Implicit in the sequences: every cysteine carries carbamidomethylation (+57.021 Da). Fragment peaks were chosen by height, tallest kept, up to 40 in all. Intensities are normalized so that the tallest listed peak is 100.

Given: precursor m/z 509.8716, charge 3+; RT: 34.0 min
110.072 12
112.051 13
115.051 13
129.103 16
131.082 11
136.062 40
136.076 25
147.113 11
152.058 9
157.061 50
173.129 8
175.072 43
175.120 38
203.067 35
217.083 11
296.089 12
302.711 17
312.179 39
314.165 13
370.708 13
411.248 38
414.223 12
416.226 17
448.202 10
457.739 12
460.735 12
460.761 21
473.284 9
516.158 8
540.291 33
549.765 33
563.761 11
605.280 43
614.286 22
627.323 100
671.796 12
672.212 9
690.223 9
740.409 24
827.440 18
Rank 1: SDES[Phospho]DSSLSEVHR
Certainty: 98%
Alternative assignments: none in contention
Formula: C56H91N18O30P
Precursor error: +2.9 ppm
Cleavages seen: 9 of 12
Protein match: Kinesin-like protein KIF21A (KIF21A, Q7Z4S6)
Protein positions: 1304-1316
Residues whose order the peaks leave open: S1-D2, E3-D5
Explained peaks:
m/z 110.072: H immonium
m/z 175.072: a2
m/z 175.120: y1
m/z 203.067: b2
m/z 217.083: SE internal
m/z 312.179: y2
m/z 314.165: y5(2+)
m/z 370.708: y6(2+)
m/z 411.248: y3
m/z 414.223: y7(2+)
m/z 457.739: y8(2+)
m/z 516.158: b5-H3PO4
m/z 540.291: y4
m/z 549.765: y10-H3PO4(2+)
m/z 614.286: y11-H3PO4(2+)
m/z 627.323: y5
m/z 671.796: y12-H3PO4(2+)
m/z 690.223: b7-H3PO4
m/z 740.409: y6
m/z 827.440: y7

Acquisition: Sample: Homo sapiens. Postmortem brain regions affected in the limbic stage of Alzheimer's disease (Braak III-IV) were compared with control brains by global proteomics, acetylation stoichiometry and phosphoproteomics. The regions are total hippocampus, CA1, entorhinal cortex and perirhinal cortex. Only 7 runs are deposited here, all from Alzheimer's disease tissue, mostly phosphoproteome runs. Recorded for this sample: material: brain tissue, perirhinal cortex; clinical group: Alzheimer's disease (Braak stage III-IV); extract: Fe(III)-IMAC phosphopeptide enrichment. Enzymatic digestion was performed using trypsin. How were the spectra acquired? On Q Exactive HF, using HCD.